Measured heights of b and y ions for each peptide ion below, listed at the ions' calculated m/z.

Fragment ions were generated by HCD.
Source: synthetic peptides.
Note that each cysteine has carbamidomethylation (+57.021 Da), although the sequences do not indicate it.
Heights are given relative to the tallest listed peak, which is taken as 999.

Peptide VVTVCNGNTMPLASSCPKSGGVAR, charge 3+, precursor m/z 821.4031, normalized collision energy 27
175.119 91 y(1)
199.144 182 b(2)
300.192 272 b(3)
399.260 61 b(4)
459.267 30 y(5)
546.299 61 y(6)
553.275 91 y(11)^2
588.793 61 y(12)^2
693.862 757 y(14)^2
759.382 242 y(15)^2
771.447 91 y(8)
809.906 151 y(16)^2
866.927 121 y(17)^2
895.438 333 y(18)^2
952.459 424 y(19)^2
1018.510 61 y(10)
1032.475 999 y(20)^2
1082.009 182 y(21)^2
1105.542 121 y(11)
1132.533 182 y(22)^2
1176.579 121 y(12)
1386.716 363 y(14)

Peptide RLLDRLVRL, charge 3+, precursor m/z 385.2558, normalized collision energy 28
132.102 509 y(1)
270.192 200 b(2)
288.203 90 y(2)
327.706 320 b(5)^2
328.732 999 y(5)^2
383.277 220 b(3)
384.248 100 b(6)^2
386.245 100 y(6)^2
387.271 480 y(3)
433.782 250 b(7)^2
442.787 370 y(7)^2
498.303 779 b(4)
499.329 490 y(8)^2
500.355 440 y(4)
511.833 70 b(8)^2

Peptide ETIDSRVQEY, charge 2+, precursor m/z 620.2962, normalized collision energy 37
182.081 500 y(1)
231.098 180 b(2)
439.182 20 y(3)
694.352 100 y(5)
702.342 120 b(6)
781.384 959 y(6)
801.410 50 b(7)
896.411 999 y(7)
929.469 80 b(8)
1009.495 420 y(8)
1058.511 40 b(9)
1110.543 50 y(9)

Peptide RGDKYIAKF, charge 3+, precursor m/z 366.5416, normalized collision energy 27
166.086 739 y(1)
183.113 40 y(3)^2
214.130 100 b(2)
229.130 70 b(4)^2
239.655 50 y(4)^2
294.181 500 y(2)
310.661 370 b(5)^2
321.186 60 y(5)^2
329.157 729 b(3)
365.218 669 y(3)
367.203 649 b(6)^2
385.234 50 y(6)^2
457.252 999 b(4)
466.769 220 b(8)^2
478.302 450 y(4)
620.315 250 b(5)
641.366 170 y(5)
733.399 140 b(6)
804.436 190 b(7)

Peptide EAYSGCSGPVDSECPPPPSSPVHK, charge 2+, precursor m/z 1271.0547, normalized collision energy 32
201.087 40 b(2)
284.172 110 y(2)
364.150 20 b(3)
451.182 20 b(4)
480.293 200 y(4)
567.325 70 y(5)
654.357 20 y(6)
668.234 30 b(6)
751.410 200 y(7)
812.288 20 b(8)
848.462 480 y(8)
865.414 40 y(16)^2
893.925 40 y(17)^2
937.441 30 y(18)^2
945.515 420 y(9)
1008.409 40 b(10)
1017.456 30 y(19)^2
1042.568 999 y(10)
1045.967 40 y(20)^2
1089.483 60 y(21)^2
1123.436 60 b(11)
1171.015 30 y(22)^2
1202.599 170 y(11)
1331.641 70 y(12)
1339.511 20 b(13)
1418.673 160 y(13)
1499.541 40 b(14)
1533.700 140 y(14)
1729.821 60 y(16)
1786.843 60 y(17)
1873.875 40 y(18)

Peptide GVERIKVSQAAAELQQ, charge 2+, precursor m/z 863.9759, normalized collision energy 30
147.076 500 y(1)
275.135 320 y(2)
388.219 180 y(3)
442.241 220 b(4)
534.812 100 b(10)^2
555.325 220 b(5)
570.330 160 b(11)^2
605.849 160 b(12)^2
670.370 859 b(13)^2
683.420 280 b(6)
726.912 619 b(14)^2
782.488 380 b(7)
790.941 999 b(15)^2
869.520 100 b(8)
997.579 260 b(9)
1068.616 280 b(10)
1139.653 320 b(11)
1210.690 340 b(12)
1339.733 559 b(13)
1452.817 400 b(14)

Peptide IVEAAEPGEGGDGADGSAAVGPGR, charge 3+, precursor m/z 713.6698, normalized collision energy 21
175.119 20 y(1)
213.160 100 b(2)
314.182 10 y(7)^2
329.193 170 y(3)
342.202 80 b(3)
357.698 10 y(8)^2
386.215 849 y(4)
413.239 80 b(4)
443.723 30 y(10)^2
479.241 10 y(11)^2
484.277 170 b(5)
485.283 370 y(5)
507.752 20 y(12)^2
556.320 350 y(6)
593.776 20 y(14)^2
613.319 859 b(6)
622.287 60 y(15)^2
627.357 210 y(7)
710.372 20 b(7)
763.845 999 y(18)^2
771.411 180 y(9)
828.366 160 y(19)^2
863.885 30 y(20)^2
886.438 230 y(10)
896.436 90 b(9)
957.475 40 y(11)
963.925 40 y(22)^2
1010.479 20 b(11)
1013.459 10 y(23)^2
1014.496 30 y(12)
1125.506 30 b(12)
1129.523 20 y(13)
1182.527 40 b(13)
1253.564 40 b(14)
1425.613 10 b(16)
1654.719 20 b(19)

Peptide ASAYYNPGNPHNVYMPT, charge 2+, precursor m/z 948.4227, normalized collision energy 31
159.076 20 b(2)
217.118 999 y(2)
230.114 60 b(3)
348.159 170 y(3)
393.177 80 b(4)
511.222 30 y(4)
556.240 30 b(5)
670.283 40 b(6)
693.315 10 b(13)^2
861.392 10 y(7)
938.400 20 b(9)
958.445 60 y(8)
1129.510 10 y(10)
1226.562 150 y(11)
1286.555 20 b(12)
1340.605 40 y(12)
1385.623 40 b(13)
1548.687 40 b(14)
1679.727 30 b(15)

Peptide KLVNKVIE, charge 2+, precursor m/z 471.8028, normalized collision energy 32
148.060 729 y(1)
242.186 216 b(2)
261.145 999 y(2)
341.255 324 b(3)
341.734 351 b(6)^2
398.276 324 b(7)^2
455.298 729 b(4)
488.308 216 y(4)
583.393 675 b(5)
602.351 324 y(5)
682.461 756 b(6)
701.419 675 y(6)
795.545 135 b(7)
814.503 324 y(7)

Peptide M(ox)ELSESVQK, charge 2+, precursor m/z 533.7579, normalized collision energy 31
147.113 160 y(1)
275.171 240 y(2)
277.085 509 b(2)
374.240 80 y(3)
390.169 340 b(3)
461.272 280 y(4)
590.314 250 y(5)
677.346 999 y(6)
790.430 779 y(7)
919.473 160 y(8)